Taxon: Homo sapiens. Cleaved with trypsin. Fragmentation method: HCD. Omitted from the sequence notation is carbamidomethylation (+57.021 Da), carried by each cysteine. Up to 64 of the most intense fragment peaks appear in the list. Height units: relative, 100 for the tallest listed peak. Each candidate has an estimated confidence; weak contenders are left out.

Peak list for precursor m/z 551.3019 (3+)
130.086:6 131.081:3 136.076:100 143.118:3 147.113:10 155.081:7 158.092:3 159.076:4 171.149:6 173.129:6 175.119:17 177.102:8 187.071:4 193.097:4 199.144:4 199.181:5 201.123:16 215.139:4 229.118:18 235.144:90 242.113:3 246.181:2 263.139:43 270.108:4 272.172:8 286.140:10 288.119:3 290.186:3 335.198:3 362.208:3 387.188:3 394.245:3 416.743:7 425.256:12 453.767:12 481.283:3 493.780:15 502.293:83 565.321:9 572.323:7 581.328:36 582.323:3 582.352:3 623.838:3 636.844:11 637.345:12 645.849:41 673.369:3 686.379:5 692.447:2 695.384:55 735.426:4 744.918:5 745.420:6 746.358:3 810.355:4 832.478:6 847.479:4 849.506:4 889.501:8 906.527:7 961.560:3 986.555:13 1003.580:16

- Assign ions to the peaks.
  175.119 [y1+], 272.172 [y2+], 582.352 [y5+], 849.506 [y8+], 425.256 [y8++], 906.527 [y9+], 453.767 [y9++], 1003.580 [y10+], 502.293 [y10++], 581.328 [y12++], 645.849 [y13++], 695.384 [y14++], 744.918 [y15++], 263.139 [b2+], 362.208 [b3+], 158.092 [y1-NH3+], 565.321 [y5-NH3+], 735.426 [y7-NH3+], 832.478 [y8-NH3+], 416.743 [y8-NH3++], 889.501 [y9-NH3+], 986.555 [y10-NH3+], 493.780 [y10-NH3++], 572.323 [y12-H2O++], 636.844 [y13-H2O++], 686.379 [y14-H2O++], 235.144 [a2+], 131.081 [internal GT-CO], 155.081 [internal PG], 159.076 [internal GT], 171.149 [internal VV-CO], 187.071 [internal EG], 199.144 [internal VV], 201.123 [internal VE-CO], 229.118 [internal VE], 270.108 [internal EGT-H2O], 286.140 [internal VEG], 288.119 [internal EGT], 387.188 [internal VEGT], 136.076 [immonium Y], 637.345 [y13-H2O++ isotope], 745.420 [y15++ isotope]

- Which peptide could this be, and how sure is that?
  YVVEGTPGPGLGPRPR (prob. 0.99)

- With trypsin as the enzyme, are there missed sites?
  Count: 0.